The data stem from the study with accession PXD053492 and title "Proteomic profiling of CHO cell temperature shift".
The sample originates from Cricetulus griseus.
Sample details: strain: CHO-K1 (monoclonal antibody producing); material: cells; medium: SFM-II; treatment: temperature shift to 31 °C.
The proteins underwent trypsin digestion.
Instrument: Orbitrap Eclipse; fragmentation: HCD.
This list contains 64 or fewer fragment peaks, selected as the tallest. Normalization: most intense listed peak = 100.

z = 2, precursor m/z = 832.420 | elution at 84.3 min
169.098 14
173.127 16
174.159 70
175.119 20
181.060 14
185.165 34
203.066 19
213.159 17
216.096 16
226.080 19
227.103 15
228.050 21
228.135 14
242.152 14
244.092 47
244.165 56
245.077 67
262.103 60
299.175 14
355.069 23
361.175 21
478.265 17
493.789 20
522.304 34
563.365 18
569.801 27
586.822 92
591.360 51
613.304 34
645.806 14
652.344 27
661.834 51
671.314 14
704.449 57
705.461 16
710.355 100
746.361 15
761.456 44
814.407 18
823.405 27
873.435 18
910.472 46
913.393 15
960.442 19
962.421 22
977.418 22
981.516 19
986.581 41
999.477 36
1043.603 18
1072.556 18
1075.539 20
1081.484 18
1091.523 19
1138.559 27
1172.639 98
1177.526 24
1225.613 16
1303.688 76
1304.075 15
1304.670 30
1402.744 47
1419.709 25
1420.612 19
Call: VLGAHILGPGAGEMVNE [99%]
Chemical formula: C72H118N20O23S
Share of listed intensity explained: 45%
Cleavages seen: 9 of 16
Observed mass: 1662.825 Da
Termini: one end was not made by the enzyme
Residues whose order the peaks leave open: V1-L2, G3-I6, P9-A11, N16-E17
Labelled peaks: [(262.103, "y2"), (361.175, "y3"), (213.159, "b2"), (591.360, "b6"), (704.449, "b7"), (761.456, "b8"), (986.581, "b11"), (493.789, "b11^2"), (1043.603, "b12"), (522.304, "b12^2"), (1172.639, "b13"), (586.822, "b13^2"), (1303.688, "b14"), (652.344, "b14^2"), (1402.744, "b15"), (244.092, "y2-18"), (245.077, "y2-17"), (185.165, "a2"), (563.365, "a6"), (242.152, "internal LGA")]